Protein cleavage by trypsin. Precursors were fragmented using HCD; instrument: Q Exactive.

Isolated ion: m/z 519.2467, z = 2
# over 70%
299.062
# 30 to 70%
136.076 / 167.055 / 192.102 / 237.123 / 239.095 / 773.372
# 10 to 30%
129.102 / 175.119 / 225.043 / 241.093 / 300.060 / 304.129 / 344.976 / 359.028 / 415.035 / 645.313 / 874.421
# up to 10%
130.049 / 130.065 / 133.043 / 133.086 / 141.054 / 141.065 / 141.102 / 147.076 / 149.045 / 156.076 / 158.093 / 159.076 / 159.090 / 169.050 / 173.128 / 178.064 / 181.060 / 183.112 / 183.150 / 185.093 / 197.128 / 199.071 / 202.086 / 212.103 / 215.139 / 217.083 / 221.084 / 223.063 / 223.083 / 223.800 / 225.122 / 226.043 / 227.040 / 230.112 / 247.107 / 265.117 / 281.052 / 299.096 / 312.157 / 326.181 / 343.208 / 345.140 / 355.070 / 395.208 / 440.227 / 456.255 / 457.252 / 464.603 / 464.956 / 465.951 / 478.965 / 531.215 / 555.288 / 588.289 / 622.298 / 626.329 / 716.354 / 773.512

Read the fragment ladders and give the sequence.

Given a precursor m/z of 519.2467 and a charge of 2+, the neutral mass equals 1036.479 Da.

y series from the C-terminal end, starting value H2O + H+ (19.018):
y1 175.119: +156.101 = R
y3 343.208: +168.089 = perhaps A + P (order unknown)
y4 457.252: +114.044 = N
y5 588.289: +131.037 = M
y6 645.313: +57.024 = G
y7 716.354: +71.041 = A
y8 773.372: +57.018 = G
y9 874.421: +101.049 = T
Taking the last y ion from MH+ leaves 163.07 = Y

The steps fix YTGAGMN[168.089 Da]R, where a mass stands for residues that they leave open.

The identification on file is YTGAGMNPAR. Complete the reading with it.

168.089 Da is PA, whose residues add up to 168.090.
The peptide's calculated mass is 1036.476 Da.

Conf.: 99%
Annotated peaks: y1 175.119, y3 343.208, y4 457.252, y5 588.289, y6 645.313, y7 716.354, y8 773.372, y9 874.421, b2 265.117, y1-NH3 158.093, y3-NH3 326.181, y4-NH3 440.227, b2-H2O 247.107, b3-H2O 304.129, a2 237.123, int(TGA-H2O) 212.103, int(TGA) 230.112, immonium Y 136.076